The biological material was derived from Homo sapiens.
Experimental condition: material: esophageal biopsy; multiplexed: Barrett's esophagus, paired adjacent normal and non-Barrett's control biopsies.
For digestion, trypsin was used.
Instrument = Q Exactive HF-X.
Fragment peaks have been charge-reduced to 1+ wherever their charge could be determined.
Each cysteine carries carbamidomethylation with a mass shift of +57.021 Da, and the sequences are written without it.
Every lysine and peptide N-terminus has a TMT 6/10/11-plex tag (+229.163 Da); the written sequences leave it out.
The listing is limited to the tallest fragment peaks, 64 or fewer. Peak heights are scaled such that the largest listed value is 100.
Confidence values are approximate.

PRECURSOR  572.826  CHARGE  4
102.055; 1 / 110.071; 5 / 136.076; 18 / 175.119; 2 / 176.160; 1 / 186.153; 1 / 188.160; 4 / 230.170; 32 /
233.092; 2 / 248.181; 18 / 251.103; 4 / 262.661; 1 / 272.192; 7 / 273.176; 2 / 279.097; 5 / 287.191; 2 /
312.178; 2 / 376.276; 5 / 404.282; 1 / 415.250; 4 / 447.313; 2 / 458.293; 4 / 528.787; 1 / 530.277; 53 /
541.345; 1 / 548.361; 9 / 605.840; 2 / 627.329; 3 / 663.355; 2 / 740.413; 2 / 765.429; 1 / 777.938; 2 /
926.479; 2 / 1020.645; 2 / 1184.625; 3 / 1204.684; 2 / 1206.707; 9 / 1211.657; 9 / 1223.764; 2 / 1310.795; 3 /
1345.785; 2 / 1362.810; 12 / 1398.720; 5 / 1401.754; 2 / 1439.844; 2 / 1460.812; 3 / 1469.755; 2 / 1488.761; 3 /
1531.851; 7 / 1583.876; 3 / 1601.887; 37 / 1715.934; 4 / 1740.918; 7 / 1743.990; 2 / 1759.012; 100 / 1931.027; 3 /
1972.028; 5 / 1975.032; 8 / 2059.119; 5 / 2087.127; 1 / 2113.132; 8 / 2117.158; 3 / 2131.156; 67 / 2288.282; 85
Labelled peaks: 376.28 = y1, 447.31 = y2, 548.36 = y3, 1020.65 = y5, 1206.71 = y7, 1362.81 = y8, 1759.01 = y12, 287.19 = b1, 415.25 = b2, 530.28 = b3, 627.33 = b4, 740.41 = b5, 926.48 = b7, 1740.92 = b12, 1345.79 = y8-17, 1460.81 = y9-17, 1531.85 = y10-17, 2288.28 = parent, 102.06 = Imm-E, 230.17 = whole tag
Leading candidate: GQDPLADRGEKDTAK
Estimated probability: 99%
Next best: -
Mods: only the fixed ones; Formula: C89[13C]12H169N24[15N]3O32; Bonds covered: 11 of 14; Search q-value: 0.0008; Neutral mass: 2287.275 Da; Residues whose order the peaks leave open: A6-D7, G9-E10, K11-D12